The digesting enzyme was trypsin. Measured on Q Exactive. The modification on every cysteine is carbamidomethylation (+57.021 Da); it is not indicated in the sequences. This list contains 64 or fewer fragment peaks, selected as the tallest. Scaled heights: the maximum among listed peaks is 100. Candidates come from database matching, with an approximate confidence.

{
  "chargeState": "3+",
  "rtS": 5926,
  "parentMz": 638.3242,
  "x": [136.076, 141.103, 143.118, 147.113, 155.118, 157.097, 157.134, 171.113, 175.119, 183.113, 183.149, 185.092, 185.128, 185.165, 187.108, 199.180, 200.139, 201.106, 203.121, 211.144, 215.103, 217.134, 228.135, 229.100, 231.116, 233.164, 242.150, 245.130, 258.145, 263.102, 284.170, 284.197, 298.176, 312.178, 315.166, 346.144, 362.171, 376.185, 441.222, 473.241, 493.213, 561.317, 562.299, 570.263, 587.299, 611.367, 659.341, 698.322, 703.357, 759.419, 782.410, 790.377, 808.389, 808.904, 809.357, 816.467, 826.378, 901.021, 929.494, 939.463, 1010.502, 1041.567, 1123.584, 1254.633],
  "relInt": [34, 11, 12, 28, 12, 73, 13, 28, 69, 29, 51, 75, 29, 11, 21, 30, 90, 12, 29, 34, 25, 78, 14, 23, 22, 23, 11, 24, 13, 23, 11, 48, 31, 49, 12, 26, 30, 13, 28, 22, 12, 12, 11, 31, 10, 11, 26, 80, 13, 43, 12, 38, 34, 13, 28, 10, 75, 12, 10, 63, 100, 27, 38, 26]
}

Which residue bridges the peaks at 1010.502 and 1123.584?
Observed difference: 113.082. Matching residue: leucine or isoleucine (L/I). Residue mass: 113.084.

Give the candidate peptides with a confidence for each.
SPLFDVMIALQQEEHR
Match confidence: 99%
Lower-ranked matches: n/a

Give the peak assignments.
157.097 = a2, 157.134 = internal IA-CO, 175.119 = y1, 183.149 = internal PL-CO, 185.092 = b2, 185.128 = internal IA, 187.108 = internal DV-CO, 203.121 = internal VM-CO, 211.144 = internal PL, 215.103 = internal DV, 231.116 = internal VM, 242.150 = internal LQ, 245.130 = internal MI, 263.102 = internal FD, 298.176 = b3, 312.178 = y2, 346.144 = internal DVM, 362.171 = internal FDV, 376.185 = internal LFD, 441.222 = y3, 473.241 = internal PLFD, 493.213 = internal FDVM, 562.299 = y9++, 570.263 = y4, 659.341 = b6, 698.322 = y5, 790.377 = b7, 809.357 = y6-NH3, 826.378 = y6, 939.463 = y7, 1010.502 = y8, 1123.584 = y9, 1254.633 = y10